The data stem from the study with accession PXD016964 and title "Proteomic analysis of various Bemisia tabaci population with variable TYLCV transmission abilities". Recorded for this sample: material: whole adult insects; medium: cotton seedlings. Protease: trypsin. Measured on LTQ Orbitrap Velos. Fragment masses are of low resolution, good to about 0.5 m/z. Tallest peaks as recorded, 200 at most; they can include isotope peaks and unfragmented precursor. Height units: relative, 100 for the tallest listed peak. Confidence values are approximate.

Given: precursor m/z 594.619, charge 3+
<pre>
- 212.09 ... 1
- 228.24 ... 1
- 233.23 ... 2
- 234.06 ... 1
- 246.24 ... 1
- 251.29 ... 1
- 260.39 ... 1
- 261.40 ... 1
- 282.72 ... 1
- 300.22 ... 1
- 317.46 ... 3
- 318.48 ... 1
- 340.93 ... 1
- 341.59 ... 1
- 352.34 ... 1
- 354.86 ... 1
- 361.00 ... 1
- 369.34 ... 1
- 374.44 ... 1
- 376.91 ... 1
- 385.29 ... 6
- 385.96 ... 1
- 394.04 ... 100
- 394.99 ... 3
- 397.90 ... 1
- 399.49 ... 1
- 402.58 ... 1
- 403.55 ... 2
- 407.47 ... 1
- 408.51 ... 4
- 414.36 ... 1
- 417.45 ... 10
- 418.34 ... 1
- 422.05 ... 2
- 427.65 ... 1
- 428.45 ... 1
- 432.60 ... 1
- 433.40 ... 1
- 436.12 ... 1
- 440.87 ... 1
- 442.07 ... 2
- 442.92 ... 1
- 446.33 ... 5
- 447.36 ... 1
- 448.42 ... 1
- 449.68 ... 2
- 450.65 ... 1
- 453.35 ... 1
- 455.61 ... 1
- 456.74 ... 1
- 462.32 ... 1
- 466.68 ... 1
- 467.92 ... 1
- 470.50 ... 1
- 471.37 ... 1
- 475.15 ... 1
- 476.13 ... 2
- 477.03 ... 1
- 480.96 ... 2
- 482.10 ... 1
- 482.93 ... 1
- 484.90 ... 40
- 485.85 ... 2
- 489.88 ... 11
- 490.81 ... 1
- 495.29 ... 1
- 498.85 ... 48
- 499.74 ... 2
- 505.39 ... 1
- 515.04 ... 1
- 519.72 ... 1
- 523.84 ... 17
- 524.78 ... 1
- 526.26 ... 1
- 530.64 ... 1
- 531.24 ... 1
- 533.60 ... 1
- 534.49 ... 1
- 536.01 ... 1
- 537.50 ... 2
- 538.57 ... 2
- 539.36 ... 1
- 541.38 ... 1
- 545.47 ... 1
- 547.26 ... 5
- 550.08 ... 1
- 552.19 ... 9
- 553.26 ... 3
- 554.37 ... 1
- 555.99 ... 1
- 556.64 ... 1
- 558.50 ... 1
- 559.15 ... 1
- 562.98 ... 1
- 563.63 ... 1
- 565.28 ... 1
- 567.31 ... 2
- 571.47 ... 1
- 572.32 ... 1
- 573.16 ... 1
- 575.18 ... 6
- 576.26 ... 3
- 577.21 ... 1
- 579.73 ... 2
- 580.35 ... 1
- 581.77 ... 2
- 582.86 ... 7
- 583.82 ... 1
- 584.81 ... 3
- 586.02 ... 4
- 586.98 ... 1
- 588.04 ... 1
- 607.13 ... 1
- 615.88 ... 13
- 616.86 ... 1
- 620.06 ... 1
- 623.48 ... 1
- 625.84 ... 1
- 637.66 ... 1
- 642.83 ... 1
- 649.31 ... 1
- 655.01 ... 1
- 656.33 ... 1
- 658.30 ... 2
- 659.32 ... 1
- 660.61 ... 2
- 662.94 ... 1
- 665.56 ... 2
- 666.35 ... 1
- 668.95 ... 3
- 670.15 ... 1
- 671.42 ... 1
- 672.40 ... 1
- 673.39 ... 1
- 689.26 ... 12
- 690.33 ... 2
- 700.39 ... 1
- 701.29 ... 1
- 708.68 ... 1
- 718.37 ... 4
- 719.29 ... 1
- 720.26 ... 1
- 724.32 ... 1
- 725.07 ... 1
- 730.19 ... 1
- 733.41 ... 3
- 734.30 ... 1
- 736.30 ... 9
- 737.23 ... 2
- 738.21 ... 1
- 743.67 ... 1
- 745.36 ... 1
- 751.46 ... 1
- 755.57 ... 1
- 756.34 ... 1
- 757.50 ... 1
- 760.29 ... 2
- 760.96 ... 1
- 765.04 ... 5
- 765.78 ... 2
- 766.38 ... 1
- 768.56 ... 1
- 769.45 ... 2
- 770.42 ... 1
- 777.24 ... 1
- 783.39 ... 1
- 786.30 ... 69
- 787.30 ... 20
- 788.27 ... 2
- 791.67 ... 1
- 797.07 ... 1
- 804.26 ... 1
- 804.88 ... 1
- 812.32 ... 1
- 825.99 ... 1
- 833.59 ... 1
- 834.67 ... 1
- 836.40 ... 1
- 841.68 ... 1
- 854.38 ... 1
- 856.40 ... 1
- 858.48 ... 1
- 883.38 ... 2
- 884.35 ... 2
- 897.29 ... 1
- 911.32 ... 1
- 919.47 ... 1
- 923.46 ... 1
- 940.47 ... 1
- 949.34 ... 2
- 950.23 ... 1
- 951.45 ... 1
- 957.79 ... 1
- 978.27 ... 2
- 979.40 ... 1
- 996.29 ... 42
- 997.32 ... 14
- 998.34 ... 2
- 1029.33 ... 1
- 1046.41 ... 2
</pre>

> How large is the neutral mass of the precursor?
1780.835 Da; that is (m/z − 1.00728) times 3.

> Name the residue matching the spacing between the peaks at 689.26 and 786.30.
Subtraction gives 97.04, which matches the residue mass of proline (P) (97.05).

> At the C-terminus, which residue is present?
Arginine, written R.

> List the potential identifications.
1. LSDHVPSPYPNEEAAR | firm, 99%

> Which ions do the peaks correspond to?
394.04 y7++, 417.45 b8++, 446.33 y4, 447.36 y4 isotope, 489.88 b9-H2O++ or y13+++, 498.85 b9++, 523.84 y9++, 547.26 b10++, 552.19 b5, 553.26 b5 isotope, 575.18 y5, 615.88 y11++, 668.95 b12++, 689.26 y6, 690.33 y6 isotope, 718.37 b7-H2O, 719.29 b7-H2O isotope, 733.41 b13++, 736.30 b7, 737.23 b7 isotope, 786.30 y7, 787.30 y7 isotope, 996.29 b9, 997.32 b9 isotope